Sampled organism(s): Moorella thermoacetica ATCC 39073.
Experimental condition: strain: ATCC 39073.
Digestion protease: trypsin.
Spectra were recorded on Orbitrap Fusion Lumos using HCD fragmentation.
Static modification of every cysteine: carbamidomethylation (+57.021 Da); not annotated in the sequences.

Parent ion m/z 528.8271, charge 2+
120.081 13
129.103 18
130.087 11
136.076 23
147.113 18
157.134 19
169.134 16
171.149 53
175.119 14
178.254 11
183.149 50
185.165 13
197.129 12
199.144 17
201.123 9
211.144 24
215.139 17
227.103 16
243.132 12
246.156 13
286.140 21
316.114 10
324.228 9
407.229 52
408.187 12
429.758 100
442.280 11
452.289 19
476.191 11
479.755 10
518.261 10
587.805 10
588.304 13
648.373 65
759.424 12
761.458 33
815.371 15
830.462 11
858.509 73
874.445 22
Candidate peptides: {"VVPILQPYK": 0.99}
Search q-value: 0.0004
Peak identities: 129.103 = y1-18, 130.087 = y1-17, 136.076 = imm. Y, 147.113 = y1, 169.134 = VP-28 internal, 171.149 = a2, 183.149 = PI-28 internal, 197.129 = VP internal, 199.144 = b2, 211.144 = PI internal, 324.228 = PIL internal, 407.229 = y3, 429.758 = y7^2, 452.289 = PILQ internal, 518.261 = y4-17, 648.373 = y5, 761.458 = y6, 858.509 = y7